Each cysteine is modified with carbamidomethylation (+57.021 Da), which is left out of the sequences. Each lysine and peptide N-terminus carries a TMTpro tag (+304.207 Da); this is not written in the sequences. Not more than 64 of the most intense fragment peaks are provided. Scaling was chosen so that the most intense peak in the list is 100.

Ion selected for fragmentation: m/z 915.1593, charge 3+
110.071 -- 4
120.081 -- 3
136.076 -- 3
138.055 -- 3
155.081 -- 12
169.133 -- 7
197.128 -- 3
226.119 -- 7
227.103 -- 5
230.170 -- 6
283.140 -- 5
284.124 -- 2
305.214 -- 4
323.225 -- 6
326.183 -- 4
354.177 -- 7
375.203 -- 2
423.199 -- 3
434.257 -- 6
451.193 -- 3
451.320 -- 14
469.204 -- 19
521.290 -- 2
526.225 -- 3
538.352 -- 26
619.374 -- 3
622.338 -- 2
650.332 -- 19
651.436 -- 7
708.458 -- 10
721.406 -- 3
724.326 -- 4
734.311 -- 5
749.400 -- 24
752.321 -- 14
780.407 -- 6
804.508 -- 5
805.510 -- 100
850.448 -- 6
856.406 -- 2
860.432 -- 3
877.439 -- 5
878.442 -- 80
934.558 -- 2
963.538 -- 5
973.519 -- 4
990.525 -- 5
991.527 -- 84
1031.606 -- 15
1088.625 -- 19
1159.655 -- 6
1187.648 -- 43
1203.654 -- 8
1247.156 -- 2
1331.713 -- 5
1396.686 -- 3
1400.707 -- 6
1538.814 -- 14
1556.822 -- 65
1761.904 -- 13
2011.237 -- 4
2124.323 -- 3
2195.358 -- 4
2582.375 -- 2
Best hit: ESEVELPVPGAGADGPEPGLSK (prob. 99%)
Modifications: only the fixed ones; Elemental formula: C108[13C]14H197N25[15N]4O41; Monoisotopic mass: 2742.4573 Da; Precursor mass error: -0.4 ppm; Share of listed intensity explained: 84%; Cleavages seen: 17 of 21; Protein: RNA binding protein fox-1 homolog 2 (Rbfox2, A1A5R1); Residues: 26-47; Neutral mass: 2742.456 Da; Residues whose order the peaks leave open: P7-V8, P9-A11, G12-A13
Peaks accounted for:
- PG internal, 155.081
- PV-CO internal, 169.133
- PV internal, 197.128
- PGA internal, 226.119
- PE internal, 227.103
- PGAG internal, 283.140
- GPE internal, 284.124
- tag ion, 305.214
- PGAGA internal, 354.177
- b1, 434.257
- y1, 451.320
- PGAGAD internal, 469.204
- b2, 521.290
- y2, 538.352
- a3, 622.338
- b3, 650.332
- y3, 651.436
- y4, 708.458
- a4, 721.406
- b4, 749.400
- y5, 805.510
- a5, 850.448
- b5-H2O, 860.432
- b5, 878.442
- y6, 934.558
- a6, 963.538
- b6-H2O, 973.519
- b6, 991.527
- y7, 1031.606
- y8, 1088.625
- a8, 1159.655
- b8, 1187.648
- y9, 1203.654
- y11, 1331.713
- y14-H2O, 1538.814
- y14, 1556.822

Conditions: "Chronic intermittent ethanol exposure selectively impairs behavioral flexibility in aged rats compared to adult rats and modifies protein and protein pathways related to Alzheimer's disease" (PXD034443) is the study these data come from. Taxon: Rattus norvegicus. Peptides were produced with trypsin as the protease. What were the spectra measured on? Q Exactive HF.